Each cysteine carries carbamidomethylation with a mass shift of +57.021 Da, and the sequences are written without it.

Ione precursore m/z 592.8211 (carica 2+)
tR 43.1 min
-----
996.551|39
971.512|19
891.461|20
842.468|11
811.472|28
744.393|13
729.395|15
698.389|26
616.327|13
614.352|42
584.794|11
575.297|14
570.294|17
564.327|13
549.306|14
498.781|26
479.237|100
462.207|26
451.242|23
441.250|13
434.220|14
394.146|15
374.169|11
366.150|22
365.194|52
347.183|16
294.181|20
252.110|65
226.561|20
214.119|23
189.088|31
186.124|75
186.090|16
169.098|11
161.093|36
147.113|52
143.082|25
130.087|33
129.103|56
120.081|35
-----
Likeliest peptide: STGQLKEFFK, probability 0.99
Mods: none | Formula: C55H85N13O16 | Calculated monoisotopic mass: 1183.6237 Da | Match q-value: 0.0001 | From protein: Rubrerythrin diiron-binding domain-containing protein (Ferpe_1144, H9UCK2) | Position in protein: 28-37 | Observed mass: 1183.628 Da | Stretches of unproven order: G3-Q4
Peak identities:
mz,ion
129.103,y1-H2O
147.113,y1
996.551,y8
161.093,a2
120.081,imm. F
130.087,y1-NH3
189.088,b2
811.472,y6
698.389,y5
498.781,y8(2+)
891.461,b8
294.181,y2
570.294,y4
549.306,y9(2+)
441.250,y3
744.393,b7
374.169,b4

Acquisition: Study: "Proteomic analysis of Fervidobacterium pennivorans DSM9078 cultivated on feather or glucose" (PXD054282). Organism(s): Fervidobacterium pennivorans DSM 9078. Sample details: strain: DSM 9078; genome: CP003260. The digesting enzyme was trypsin. The instrument in this experiment was Orbitrap Exploris 480.